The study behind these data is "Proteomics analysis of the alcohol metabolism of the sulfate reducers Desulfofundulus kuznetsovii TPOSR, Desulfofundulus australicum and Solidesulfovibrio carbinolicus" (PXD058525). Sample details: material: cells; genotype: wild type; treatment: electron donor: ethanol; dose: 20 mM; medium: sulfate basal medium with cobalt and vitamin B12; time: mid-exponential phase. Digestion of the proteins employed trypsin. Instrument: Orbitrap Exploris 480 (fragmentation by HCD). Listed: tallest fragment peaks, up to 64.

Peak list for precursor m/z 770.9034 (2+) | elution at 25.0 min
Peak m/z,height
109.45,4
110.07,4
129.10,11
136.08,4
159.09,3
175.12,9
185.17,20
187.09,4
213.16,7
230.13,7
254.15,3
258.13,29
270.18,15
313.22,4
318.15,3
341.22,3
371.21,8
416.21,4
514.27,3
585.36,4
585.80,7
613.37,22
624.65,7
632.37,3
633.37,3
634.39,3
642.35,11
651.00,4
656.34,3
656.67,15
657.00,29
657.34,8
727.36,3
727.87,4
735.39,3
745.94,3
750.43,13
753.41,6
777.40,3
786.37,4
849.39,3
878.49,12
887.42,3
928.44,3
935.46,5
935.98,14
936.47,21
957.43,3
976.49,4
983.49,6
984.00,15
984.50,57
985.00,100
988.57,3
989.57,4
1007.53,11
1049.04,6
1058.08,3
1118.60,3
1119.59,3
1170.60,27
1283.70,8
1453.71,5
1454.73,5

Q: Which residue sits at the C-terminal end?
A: It is arginine (R).

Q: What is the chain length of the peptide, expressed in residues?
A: 12 residues.

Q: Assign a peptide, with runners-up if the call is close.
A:
1) AWIYEQHPELVR [0.99]

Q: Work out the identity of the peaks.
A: y1 = 175.12; y5 = 613.37; y6 = 750.43; y7 = 878.49; y8 = 1007.53; y9 = 1170.60; y9++ = 585.80; y10 = 1283.70; y10++ = 642.35; y11++ = 735.39; b2 = 258.13; b3 = 371.21; b7 = 928.44; a2 = 230.13; imm H = 110.07; imm Y = 136.08; imm W = 159.09

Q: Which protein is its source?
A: Uncharacterized protein (C3Y92_17685, A0A4P6HQB5, Solidesulfovibrio carbinolicus), residues 55 to 66.

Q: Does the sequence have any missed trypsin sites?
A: The peptide contains none.

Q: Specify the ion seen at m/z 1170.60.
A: Peak m/z 1170.60 -> y9: the last 9 residues (YEQHPELVR), charge 1+.

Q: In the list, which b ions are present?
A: b2, b3 and b7.